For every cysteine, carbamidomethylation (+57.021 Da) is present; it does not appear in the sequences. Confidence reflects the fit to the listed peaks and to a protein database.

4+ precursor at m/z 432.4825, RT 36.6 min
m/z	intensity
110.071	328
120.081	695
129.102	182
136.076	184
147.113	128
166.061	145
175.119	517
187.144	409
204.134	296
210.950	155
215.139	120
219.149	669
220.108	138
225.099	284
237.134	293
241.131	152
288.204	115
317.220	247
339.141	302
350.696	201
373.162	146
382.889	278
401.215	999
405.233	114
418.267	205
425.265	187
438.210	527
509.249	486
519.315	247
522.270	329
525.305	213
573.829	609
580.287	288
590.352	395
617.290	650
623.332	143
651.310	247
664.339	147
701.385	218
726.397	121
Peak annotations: 175.119 = y1; 288.204 = y2; 425.265 = y3; 525.305 = y9 2+; 573.829 = y10 2+; 382.889 = y10 3+; 237.134 = b2; 110.071 = imm(H)
Sequences that fit: {"VHASADPGRPTNVHLR": "90%"}
Elemental formula: C73H119N27O22; Mass error: -0.8 ppm; Matched intensity: 21%; Backbone bonds with an ion: 6 of 15; Protein match: Dephospho-CoA kinase (coaE, P9WPA3); Position in protein: 321-336; Measured neutral mass: 1725.901 Da
Probable second peptide in the scan: SHNVAAQATTLGK (3+), giving 147.113 = y1; 204.134 = y2; 225.099 = b2; 317.220 = y3; 339.141 = b3; 418.267 = y4; 438.210 = b4; 509.249 = b5; 519.315 = y5; 580.287 = b6; 590.352 = y6

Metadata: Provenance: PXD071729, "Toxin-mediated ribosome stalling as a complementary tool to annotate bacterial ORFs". Organism: Mycobacterium tuberculosis H37Rv. The proteins had been digested by trypsin. The mass spectrometer was Orbitrap Eclipse.